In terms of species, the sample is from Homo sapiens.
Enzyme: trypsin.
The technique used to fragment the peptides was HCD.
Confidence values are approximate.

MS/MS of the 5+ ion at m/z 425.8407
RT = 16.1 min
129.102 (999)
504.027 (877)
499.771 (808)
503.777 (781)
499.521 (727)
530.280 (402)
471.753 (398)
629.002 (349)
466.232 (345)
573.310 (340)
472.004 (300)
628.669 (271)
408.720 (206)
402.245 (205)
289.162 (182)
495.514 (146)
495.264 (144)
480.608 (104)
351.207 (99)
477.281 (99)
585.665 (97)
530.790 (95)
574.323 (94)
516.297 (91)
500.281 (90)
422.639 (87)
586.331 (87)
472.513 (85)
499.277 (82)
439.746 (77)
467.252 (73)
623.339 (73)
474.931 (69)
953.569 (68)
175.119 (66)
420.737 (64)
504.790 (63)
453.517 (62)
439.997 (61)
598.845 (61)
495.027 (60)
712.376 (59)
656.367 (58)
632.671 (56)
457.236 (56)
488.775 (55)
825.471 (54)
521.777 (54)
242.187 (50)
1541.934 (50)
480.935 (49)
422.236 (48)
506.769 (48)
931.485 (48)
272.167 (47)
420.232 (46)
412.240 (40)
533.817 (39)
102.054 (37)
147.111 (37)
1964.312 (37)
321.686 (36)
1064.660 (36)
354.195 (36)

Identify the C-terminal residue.
R, that is, arginine.

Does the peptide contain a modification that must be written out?
No, none to report.

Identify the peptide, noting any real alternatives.
IKEDRPITIKDDKGNLNR
How sure: secure, 99%
Next best: none in contention

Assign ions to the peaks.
{"102.054": "E immonium", "175.119": "y1", "242.187": "b2", "289.162": "y2", "321.686": "b5^2", "351.207": "y6^2", "402.245": "y3", "408.720": "y7^2", "422.236": "parent-H2O^5", "466.232": "y8^2", "477.281": "b8^2", "516.297": "y4", "521.777": "y9-NH3^2", "530.280": "y9^2", "533.817": "b9^2", "573.310": "y5", "585.665": "y15^3", "628.669": "y16^3", "629.002": "y16^3 M+1"}